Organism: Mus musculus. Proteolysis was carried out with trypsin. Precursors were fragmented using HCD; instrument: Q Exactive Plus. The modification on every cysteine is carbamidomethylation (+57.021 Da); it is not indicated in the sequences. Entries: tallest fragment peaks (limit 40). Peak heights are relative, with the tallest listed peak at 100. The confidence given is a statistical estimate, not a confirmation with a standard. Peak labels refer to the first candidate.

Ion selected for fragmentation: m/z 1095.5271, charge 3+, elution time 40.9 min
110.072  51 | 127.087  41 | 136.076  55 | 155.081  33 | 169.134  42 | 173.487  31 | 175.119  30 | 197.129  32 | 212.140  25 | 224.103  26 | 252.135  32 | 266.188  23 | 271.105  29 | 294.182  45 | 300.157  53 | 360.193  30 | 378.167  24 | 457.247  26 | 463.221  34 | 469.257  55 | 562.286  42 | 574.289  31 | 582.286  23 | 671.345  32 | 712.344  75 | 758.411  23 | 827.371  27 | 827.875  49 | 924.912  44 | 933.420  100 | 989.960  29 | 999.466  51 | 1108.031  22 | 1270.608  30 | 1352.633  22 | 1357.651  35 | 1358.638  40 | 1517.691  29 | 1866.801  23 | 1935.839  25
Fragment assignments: 175.119 y1, 469.257 y3, 712.344 y5, 827.371 y6, 999.466 y8, 1270.608 y10, 1357.651 y11, 1517.691 y12, 827.875 y13(2+), 933.420 y15(2+), 989.960 y16(2+), 582.286 b7, 924.912 y15-NH3(2+), 271.105 b4-H2O, 127.087 internal GP-CO, 155.081 internal GP, 169.134 internal PV-CO, 197.129 internal PV, 252.135 internal GPP, 294.182 internal PPV, 300.157 internal DLA, 360.193 internal PVY, 378.167 internal YVD, 457.247 internal PPVY, 463.221 internal DLAY, 574.289 internal PVYVD, 671.345 internal PPVYVD, 110.072 imm. H, 136.076 imm. Y
Best match: GSSGPPVYVDLAYIPNHCSGK[hydroxyisobutyryl]TADQDFFR
Estimated confidence: 0.35
Measured neutral mass: 3283.559 Da